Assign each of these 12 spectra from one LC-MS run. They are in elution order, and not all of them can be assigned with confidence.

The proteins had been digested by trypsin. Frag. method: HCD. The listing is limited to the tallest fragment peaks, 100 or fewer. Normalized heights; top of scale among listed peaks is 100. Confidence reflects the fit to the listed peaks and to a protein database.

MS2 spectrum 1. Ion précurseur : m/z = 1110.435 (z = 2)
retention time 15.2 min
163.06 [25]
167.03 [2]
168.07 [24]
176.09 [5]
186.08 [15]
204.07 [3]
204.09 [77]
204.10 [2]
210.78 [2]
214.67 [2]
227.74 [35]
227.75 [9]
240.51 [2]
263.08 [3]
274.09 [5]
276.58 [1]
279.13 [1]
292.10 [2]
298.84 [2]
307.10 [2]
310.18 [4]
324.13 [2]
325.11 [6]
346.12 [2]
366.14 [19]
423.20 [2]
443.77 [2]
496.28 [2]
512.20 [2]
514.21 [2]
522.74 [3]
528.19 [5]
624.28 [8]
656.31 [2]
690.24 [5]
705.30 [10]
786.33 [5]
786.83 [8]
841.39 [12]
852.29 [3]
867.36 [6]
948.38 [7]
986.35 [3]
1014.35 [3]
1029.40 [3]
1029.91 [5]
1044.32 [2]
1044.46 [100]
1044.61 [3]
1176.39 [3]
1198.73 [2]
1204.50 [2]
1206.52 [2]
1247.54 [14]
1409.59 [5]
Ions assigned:
168.07 ox HexNAc-2H2O
186.08 ox HexNAc-H2O
204.09 ox HexNAc
310.18 y2
346.12 b3
366.14 ox HexHexNAc
496.28 y4
514.21 b5-H2O
522.74 Y1^2
528.19 ox Hex2HexNAc
624.28 Y2^2
656.31 y5
705.30 Y3^2
786.33 Y4^2
786.83 Y4^2 13C
841.39 Y0
867.36 Y5^2
1044.46 Y1
1247.54 Y2
1409.59 Y3
Match: ANC(+57.02)SVYK plus an N-glycan near 1378 Da; its composition is open (confidence 90%)

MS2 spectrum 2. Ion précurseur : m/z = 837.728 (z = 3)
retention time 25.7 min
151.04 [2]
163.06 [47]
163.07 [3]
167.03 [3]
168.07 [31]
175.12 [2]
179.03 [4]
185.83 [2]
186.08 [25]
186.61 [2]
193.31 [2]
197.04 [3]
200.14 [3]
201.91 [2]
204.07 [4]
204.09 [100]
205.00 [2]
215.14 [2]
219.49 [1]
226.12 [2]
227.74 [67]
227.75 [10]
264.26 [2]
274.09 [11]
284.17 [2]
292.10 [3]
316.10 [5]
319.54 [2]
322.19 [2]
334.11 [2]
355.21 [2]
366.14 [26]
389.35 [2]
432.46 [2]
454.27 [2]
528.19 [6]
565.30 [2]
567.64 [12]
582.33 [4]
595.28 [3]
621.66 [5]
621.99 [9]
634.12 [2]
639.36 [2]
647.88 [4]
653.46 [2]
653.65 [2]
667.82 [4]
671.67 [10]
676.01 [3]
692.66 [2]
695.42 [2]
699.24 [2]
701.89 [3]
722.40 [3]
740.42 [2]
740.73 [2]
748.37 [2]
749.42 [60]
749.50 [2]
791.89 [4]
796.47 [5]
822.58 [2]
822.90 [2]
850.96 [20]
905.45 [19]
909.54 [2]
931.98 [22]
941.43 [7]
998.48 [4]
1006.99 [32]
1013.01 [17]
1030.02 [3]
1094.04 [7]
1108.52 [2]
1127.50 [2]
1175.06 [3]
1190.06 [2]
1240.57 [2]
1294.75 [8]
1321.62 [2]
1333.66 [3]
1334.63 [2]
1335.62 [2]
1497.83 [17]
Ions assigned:
168.07 ox HexNAc-2H2O
186.08 ox HexNAc-H2O
204.09 ox HexNAc
215.14 b2
284.17 y2
355.21 y3
366.14 ox HexHexNAc
454.27 y4
528.19 ox Hex2HexNAc
565.30 y5-NH3
567.64 Y2^3
582.33 y5
621.66 Y3^3
621.99 Y3^3 13C
647.88 Y0^2
695.42 y6
749.42 Y1^2
796.47 y7
850.96 Y2^2
909.54 y8
931.98 Y3^2
1013.01 Y4^2
1094.04 Y5^2
1294.75 Y0
1497.83 Y1
Match: LTGNLTIQVAHK with an N-glycan of about 1216 Da, composition not settled (confidence 90%)

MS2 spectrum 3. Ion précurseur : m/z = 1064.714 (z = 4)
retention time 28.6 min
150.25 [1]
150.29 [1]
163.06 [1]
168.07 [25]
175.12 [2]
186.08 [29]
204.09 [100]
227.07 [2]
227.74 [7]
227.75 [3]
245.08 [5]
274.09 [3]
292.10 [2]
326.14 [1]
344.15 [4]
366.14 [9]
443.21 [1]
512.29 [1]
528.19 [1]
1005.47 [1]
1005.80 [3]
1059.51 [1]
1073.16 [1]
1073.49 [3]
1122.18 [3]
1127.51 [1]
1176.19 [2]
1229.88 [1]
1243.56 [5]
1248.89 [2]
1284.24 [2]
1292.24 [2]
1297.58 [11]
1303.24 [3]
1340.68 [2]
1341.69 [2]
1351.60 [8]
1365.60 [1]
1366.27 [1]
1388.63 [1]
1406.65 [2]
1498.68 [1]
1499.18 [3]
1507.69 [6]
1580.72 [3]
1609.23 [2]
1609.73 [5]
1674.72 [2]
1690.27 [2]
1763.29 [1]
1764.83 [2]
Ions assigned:
168.07 ox HexNAc-2H2O
175.12 y1
186.08 ox HexNAc-H2O
204.09 ox HexNAc
227.07 b2-H2O
245.08 b2
326.14 b3-H2O
344.15 b3
366.14 ox HexHexNAc
443.21 b4
512.29 y4
528.19 ox Hex2HexNAc
1005.47 Y1^3
1005.80 Y1^3 13C
1073.16 Y2^3
1073.49 Y2^3 13C
1507.69 Y1^2
1580.72 Y1+Fuc^2
1609.23 Y2^2
1609.73 Y2^2 13C
1674.72 b14
1690.27 Y3^2
Match: EDVVFTC(+57.02)QVEHDSQPAITENHTVR with an N-glycan of about 1445 Da, composition not settled (confidence 90%)

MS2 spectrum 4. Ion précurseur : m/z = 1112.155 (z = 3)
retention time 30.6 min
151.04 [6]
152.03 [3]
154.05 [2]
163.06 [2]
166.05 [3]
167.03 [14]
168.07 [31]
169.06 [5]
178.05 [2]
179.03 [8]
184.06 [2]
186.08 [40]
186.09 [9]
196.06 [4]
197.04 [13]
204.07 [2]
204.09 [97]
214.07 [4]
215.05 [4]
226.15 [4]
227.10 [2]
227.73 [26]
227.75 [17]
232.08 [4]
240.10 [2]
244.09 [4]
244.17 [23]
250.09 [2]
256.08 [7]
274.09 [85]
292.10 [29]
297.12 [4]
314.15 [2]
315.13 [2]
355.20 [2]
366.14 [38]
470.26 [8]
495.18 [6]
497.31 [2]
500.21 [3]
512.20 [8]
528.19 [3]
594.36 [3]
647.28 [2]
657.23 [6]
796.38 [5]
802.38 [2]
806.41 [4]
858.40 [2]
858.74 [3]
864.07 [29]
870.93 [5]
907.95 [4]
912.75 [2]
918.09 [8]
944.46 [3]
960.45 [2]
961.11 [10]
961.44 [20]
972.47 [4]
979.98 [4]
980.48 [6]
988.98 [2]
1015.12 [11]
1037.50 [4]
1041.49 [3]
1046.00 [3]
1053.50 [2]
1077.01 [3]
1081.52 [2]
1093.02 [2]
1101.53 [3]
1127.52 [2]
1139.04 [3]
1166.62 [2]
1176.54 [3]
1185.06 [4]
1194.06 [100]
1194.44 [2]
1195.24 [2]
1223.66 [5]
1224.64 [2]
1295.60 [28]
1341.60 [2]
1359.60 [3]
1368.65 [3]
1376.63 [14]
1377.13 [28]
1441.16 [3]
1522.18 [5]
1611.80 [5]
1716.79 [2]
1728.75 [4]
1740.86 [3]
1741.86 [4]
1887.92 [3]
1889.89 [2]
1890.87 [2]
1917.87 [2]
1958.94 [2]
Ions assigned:
168.07 ox HexNAc-2H2O
169.06 b2-NH3
186.08 ox HexNAc-H2O
186.09 b2
204.09 ox HexNAc
226.15 y2-H2O
227.10 internal PE
244.09 internal QD
244.17 y2
274.09 ox NeuAc-H2O
292.10 ox NeuAc
297.12 b3-NH3
314.15 b3
315.13 internal QDA
355.20 y3-H2O
366.14 ox HexHexNAc
470.26 y4
500.21 b5
647.28 b6
657.23 ox HexHexNAcNeuAc
796.38 Y0^3
806.41 y15^2
864.07 Y1^3
870.93 y16^2
944.46 y17^2
979.98 y18^2
980.48 y18^2 13C
1037.50 y19^2
1093.02 y20-NH3^2
1101.53 y20^2
1166.62 y10
1194.06 Y0^2
1223.66 y11
1295.60 Y1^2
1611.80 y15
1740.86 y16
1741.86 y16 13C
1887.92 y17
1917.87 b18
1958.94 y18
Match: GQQDAFEGTTEGPRPQAFPEPK, carrying O-linked sugar of composition HexNAc1Hex1NeuAc2 (+947.323 Da) at an undetermined site (confidence 90%)

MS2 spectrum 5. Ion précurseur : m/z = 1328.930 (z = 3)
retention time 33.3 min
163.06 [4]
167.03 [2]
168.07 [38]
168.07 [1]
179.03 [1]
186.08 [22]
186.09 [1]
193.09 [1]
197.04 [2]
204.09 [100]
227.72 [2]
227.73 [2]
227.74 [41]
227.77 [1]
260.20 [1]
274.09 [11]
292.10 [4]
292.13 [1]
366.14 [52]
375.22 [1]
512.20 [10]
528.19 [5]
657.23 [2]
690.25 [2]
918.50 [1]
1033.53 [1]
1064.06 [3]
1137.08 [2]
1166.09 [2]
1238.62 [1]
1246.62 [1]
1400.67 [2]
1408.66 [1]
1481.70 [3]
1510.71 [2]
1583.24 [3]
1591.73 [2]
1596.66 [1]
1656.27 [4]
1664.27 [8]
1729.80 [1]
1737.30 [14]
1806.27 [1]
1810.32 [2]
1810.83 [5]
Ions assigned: -
Match: no confident match

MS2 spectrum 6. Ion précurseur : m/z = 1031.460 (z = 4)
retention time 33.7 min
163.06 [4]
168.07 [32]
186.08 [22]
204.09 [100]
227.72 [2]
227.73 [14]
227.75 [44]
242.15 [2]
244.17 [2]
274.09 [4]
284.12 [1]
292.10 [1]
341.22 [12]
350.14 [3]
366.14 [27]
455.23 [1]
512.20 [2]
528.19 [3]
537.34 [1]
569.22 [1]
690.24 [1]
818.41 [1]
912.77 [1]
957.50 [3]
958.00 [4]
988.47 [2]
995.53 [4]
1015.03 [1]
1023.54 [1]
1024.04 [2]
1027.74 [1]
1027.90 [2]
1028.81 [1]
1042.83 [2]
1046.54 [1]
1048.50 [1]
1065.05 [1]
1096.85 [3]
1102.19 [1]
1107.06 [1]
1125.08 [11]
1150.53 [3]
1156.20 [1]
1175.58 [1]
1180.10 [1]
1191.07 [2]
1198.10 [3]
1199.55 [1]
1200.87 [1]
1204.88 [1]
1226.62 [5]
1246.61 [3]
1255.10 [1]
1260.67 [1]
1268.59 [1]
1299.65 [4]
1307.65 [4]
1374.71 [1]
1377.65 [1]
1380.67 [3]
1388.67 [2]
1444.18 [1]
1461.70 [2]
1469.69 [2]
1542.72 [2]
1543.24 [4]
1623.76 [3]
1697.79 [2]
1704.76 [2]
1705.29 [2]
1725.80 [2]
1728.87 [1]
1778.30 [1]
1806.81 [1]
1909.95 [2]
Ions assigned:
168.07 ox HexNAc-2H2O
186.08 ox HexNAc-H2O
204.09 ox HexNAc
244.17 y2
341.22 y3
366.14 ox HexHexNAc
512.20 ox HexHexNAcFuc
528.19 ox Hex2HexNAc
537.34 y5
957.50 y8-H2O
1023.54 Y0^2
1024.04 Y0^2 13C
1046.54 y9
1125.08 Y1^2
1175.58 y10
1198.10 Y1+Fuc^2
1226.62 Y2^2
1246.61 y11
1299.65 Y2+Fuc^2
1307.65 Y3^2
1377.65 b13-NH3
1388.67 Y4^2
1469.69 Y5^2
Match: VSVVNSTLAEAHWDPVPPK plus an N-glycan near 2077 Da; its composition is open (confidence 90%)

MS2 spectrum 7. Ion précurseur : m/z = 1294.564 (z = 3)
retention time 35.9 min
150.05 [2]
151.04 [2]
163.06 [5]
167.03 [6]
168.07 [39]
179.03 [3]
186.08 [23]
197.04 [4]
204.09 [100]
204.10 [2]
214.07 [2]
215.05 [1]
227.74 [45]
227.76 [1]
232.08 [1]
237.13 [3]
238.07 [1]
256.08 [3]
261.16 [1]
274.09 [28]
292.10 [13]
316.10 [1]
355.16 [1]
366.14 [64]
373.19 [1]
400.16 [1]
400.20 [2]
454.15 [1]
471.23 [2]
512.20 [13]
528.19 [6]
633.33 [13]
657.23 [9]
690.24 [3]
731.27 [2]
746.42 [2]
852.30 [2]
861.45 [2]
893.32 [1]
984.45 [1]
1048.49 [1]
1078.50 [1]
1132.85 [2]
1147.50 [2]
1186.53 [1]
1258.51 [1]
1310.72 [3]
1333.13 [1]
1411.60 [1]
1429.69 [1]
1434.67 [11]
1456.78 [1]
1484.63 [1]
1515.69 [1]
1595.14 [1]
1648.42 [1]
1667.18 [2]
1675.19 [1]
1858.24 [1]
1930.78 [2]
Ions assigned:
168.07 ox HexNAc-2H2O
186.08 ox HexNAc-H2O
204.09 ox HexNAc
237.13 b2
261.16 y2
366.14 ox HexHexNAc
373.19 internal PFQ
400.20 b3
471.23 b4
528.19 ox Hex2HexNAc
633.33 y5
746.42 y6
861.45 y7
1048.49 b9
1078.50 Y3^3
1186.53 Y5^3
1333.13 Y0^2
1429.69 y11
1434.67 Y1^2
Match: VHYAYQTNASTYEYIDIPFQNK, glycosylated (about 1216 Da of glycan, composition uncertain) (confidence 90%)

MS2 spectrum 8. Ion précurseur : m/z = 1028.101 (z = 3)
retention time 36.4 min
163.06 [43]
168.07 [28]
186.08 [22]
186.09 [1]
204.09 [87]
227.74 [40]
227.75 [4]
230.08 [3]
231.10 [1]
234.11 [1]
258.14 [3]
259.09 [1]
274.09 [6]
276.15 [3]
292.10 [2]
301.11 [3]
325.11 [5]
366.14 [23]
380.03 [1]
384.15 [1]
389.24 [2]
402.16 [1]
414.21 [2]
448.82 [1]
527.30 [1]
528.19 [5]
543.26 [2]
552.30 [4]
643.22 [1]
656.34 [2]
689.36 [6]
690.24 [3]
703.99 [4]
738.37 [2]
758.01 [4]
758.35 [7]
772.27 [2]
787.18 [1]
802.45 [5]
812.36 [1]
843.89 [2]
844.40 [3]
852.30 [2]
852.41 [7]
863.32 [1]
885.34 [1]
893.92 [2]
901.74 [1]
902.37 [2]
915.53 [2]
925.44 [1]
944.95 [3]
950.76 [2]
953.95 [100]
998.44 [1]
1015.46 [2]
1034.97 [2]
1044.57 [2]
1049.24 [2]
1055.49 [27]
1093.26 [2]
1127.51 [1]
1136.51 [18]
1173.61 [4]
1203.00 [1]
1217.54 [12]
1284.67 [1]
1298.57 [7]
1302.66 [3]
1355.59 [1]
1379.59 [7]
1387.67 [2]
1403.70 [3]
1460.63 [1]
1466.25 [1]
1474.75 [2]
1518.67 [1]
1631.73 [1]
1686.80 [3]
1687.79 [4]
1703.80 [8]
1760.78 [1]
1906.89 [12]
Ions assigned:
168.07 ox HexNAc-2H2O
186.08 ox HexNAc-H2O
186.09 internal NA
204.09 ox HexNAc
230.08 b2
231.10 internal TE
258.14 y2-H2O
259.09 internal EE
276.15 y2
301.11 b3
366.14 ox HexHexNAc
384.15 b4-H2O
389.24 y3
402.16 b4
414.21 internal LHY
527.30 internal ILHY
528.19 ox Hex2HexNAc
543.26 internal HYLE
552.30 y4
643.22 b6-NH3
689.36 y5
703.99 Y2^3
758.01 Y3^3
758.35 Y3^3 13C
772.27 b7-NH3
802.45 y6
852.41 Y0^2
885.34 b8-NH3
902.37 b8
915.53 y7
953.95 Y1^2
998.44 b9-NH3
1015.46 b9
1044.57 y8
1055.49 Y2^2
1136.51 Y3^2
1173.61 y9
1217.54 Y4^2
1284.67 y10-H2O
1298.57 b11-NH3
1302.66 y10
1403.70 y11
1474.75 y12
1703.80 Y0
1906.89 Y1
Match: DNATEEEILHYLEK, glycosylated (about 1378 Da of glycan, composition uncertain) (confidence 90%)

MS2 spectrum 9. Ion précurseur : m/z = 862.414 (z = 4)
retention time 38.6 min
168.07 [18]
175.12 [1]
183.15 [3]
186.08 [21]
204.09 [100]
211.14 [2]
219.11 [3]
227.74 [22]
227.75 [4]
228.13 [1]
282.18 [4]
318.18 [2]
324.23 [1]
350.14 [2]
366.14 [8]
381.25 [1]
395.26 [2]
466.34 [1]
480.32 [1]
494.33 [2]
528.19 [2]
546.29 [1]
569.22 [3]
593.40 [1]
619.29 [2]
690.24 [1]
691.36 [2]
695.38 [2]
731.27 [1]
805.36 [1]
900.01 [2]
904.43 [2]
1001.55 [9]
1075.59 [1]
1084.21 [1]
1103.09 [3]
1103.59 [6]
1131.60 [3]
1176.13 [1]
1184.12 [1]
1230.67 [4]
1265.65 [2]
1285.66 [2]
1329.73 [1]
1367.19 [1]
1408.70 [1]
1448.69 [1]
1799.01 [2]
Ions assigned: -
Match: unidentified

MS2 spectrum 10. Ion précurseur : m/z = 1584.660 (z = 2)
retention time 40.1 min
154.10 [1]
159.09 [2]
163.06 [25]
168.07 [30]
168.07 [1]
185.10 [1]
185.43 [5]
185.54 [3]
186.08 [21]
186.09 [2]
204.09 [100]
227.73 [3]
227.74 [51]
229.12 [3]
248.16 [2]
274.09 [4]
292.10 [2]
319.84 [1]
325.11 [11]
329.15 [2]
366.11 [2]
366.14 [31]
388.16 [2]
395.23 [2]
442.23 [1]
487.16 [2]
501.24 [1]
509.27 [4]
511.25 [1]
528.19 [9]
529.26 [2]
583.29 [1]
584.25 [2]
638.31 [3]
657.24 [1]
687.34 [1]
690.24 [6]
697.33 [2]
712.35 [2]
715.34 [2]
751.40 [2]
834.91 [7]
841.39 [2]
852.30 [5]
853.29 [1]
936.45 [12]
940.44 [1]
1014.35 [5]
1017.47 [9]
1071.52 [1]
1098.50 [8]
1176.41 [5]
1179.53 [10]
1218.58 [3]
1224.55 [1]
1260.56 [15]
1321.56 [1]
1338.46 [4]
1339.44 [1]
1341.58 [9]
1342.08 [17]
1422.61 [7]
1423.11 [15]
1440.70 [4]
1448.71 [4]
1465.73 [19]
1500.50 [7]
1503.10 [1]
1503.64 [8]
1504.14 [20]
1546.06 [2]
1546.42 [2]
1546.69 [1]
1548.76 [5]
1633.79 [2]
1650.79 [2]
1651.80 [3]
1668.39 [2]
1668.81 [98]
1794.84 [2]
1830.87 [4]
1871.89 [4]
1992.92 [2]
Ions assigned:
159.09 Imm-W
168.07 ox HexNAc-2H2O
186.08 ox HexNAc-H2O
204.09 ox HexNAc
229.12 b2
248.16 y2
329.15 internal DVN
366.14 ox HexHexNAc
388.16 internal NSW
395.23 y3
442.23 b4
501.24 internal NSWI
509.27 y4
511.25 b5-H2O
528.19 ox Hex2HexNAc
529.26 b5
638.31 y5
687.34 a6
697.33 b6-H2O
715.34 b6
751.40 y6
834.91 Y1^2
936.45 Y2^2
940.44 b8-NH3
1017.47 Y3^2
1071.52 b9
1098.50 Y4^2
1179.53 Y5^2
1218.58 b10
1465.73 Y0
1668.81 Y1
1871.89 Y2
Match: IDVNSWIENFTK with an N-glycan of about 1703 Da, composition not settled (confidence 90%)

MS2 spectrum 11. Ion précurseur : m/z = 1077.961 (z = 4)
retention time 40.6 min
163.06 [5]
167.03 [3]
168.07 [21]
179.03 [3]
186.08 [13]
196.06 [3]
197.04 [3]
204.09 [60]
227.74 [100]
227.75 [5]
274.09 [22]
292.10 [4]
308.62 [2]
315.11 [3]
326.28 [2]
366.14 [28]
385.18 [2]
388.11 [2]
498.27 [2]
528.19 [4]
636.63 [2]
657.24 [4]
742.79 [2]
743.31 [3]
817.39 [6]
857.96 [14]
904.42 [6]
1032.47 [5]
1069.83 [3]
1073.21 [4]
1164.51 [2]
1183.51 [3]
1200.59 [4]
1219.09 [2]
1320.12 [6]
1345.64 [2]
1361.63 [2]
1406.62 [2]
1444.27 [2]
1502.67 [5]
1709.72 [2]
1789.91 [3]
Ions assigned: -
Match: no peptide assigned

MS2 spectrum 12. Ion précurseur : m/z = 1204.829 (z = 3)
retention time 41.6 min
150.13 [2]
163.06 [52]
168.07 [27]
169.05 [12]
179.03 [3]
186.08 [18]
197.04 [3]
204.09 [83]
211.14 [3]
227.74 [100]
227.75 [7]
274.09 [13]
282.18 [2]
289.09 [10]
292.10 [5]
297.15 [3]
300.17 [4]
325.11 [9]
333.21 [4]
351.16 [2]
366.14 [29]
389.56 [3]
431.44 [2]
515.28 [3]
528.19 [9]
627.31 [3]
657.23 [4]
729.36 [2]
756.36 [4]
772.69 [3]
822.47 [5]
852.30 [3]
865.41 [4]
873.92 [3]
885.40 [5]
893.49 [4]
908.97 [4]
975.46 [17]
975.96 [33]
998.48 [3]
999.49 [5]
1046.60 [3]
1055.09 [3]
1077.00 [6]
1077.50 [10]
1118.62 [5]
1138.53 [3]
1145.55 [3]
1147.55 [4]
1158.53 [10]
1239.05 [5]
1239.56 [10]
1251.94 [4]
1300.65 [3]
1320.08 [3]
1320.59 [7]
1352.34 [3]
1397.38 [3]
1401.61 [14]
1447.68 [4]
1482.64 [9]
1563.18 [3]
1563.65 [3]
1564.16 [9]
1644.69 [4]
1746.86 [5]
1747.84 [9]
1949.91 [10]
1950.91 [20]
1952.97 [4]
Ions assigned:
168.07 ox HexNAc-2H2O
186.08 ox HexNAc-H2O
204.09 ox HexNAc
300.17 b2
333.21 y3
366.14 ox HexHexNAc
528.19 ox Hex2HexNAc
627.31 y5
756.36 y6
873.92 Y0^2
885.40 y7
975.46 Y1^2
975.96 Y1^2 13C
998.48 y8
1077.00 Y2^2
1077.50 Y2^2 13C
1145.55 y9
1239.05 Y4^2
1239.56 Y4^2 13C
1320.08 Y5^2
1320.59 Y5^2 13C
1447.68 y12
1746.86 Y0
1949.91 Y1
1950.91 Y1 13C
Match: LWNSTFLEEYMSVK plus an N-glycan near 1865 Da; its composition is open, taking the precursor as the M+1 isotope peak (confidence 90%)